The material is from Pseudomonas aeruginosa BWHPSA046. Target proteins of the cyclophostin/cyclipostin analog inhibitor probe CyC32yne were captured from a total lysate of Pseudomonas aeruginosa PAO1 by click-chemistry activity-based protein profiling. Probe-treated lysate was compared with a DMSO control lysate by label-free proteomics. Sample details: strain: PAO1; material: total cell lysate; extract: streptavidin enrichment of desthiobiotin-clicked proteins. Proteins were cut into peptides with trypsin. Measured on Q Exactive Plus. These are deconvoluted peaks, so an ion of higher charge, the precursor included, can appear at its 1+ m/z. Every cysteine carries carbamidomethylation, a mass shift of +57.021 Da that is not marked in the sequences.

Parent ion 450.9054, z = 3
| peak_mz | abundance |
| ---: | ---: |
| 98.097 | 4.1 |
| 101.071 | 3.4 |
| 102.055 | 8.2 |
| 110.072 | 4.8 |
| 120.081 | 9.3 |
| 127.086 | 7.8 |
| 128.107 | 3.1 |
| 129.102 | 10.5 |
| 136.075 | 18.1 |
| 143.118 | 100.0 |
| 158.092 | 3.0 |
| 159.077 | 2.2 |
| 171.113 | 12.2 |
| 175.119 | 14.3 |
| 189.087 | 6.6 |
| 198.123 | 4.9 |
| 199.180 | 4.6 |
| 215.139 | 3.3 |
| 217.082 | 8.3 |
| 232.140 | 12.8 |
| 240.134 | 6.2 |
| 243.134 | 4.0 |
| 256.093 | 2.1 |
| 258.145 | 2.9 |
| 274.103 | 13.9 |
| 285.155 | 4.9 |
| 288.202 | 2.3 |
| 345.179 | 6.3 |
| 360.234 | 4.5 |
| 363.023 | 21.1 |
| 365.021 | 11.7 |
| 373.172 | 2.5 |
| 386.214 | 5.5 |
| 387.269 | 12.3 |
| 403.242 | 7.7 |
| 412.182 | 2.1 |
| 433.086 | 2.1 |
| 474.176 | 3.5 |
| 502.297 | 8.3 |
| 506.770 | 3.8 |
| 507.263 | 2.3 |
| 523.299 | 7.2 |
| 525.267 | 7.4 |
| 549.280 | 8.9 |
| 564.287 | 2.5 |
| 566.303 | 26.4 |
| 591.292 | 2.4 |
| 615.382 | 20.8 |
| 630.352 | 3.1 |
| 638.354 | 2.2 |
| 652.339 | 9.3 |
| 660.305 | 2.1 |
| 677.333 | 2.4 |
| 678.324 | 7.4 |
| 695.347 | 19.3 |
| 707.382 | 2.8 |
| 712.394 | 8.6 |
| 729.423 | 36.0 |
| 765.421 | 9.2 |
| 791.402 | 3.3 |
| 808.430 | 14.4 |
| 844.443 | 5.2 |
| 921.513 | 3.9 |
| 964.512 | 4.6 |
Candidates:
#1 GLSEGVLEYK[+43.0058]GR | 90%
Modifications: carbamylation on K10
Chemical formula: C58H95N17O20
Monoisotopic mass: 1349.6939 Da
Error: +0.3 ppm
Matched intensity: 56%
Organism: Pseudomonas aeruginosa
Observed mass: 1349.694 Da
Peak assignments: y1 (175.119), y2 (232.140), y3 (403.242), y4 (566.303), y5 (695.347), y6 (808.430), y8 (964.512), b2 (171.113), b3 (258.145), y1-17 (158.092), y3-17 (386.214), y4-17 (549.280), y5-18 (677.333), y5-17 (678.324), y6-17 (791.402), b3-18 (240.134), b6-18 (525.267), b7-18 (638.354), a2 (143.118), int. SE-28 (189.087), int. LE-28 (215.139), int. SE (217.082), int. LE (243.134), int. SEG-18 (256.093), int. SEG (274.103), int. SEGV (373.172), imm(E) (102.055), imm(Y) (136.075)